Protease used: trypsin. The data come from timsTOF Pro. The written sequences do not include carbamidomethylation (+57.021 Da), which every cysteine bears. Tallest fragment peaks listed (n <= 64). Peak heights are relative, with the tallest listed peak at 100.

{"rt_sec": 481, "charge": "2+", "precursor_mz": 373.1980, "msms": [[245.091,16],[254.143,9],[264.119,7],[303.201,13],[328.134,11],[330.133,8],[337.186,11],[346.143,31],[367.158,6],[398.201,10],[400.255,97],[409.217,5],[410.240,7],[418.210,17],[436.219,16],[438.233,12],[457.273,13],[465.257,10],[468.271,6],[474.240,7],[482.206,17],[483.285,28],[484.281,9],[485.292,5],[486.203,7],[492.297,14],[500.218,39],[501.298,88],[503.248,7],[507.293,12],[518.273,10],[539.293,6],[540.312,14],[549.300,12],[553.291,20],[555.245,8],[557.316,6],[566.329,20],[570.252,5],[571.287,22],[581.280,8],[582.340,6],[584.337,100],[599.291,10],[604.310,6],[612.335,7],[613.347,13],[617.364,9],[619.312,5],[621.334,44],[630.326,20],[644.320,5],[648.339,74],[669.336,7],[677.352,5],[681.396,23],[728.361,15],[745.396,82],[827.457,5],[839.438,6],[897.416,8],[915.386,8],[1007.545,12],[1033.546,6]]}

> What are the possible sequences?
PM(+15.99)TPGVK, 0.99

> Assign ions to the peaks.
b2 245.09; y3 303.20; b3-H2O 328.13; b3 346.14; y4 400.26; b5-CH4SO 436.22; b5-H2O 482.21; y5-H2O 483.29; y5-NH3 484.28; b5 500.22; y5 501.30; a6 571.29; b6-H2O 581.28; y6-CH4SO 584.34; b6 599.29; y6-H2O 630.33; y6 648.34; parent 745.40

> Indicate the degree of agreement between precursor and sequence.
-3.4 ppm, based on a calculated m/z of 373.1993.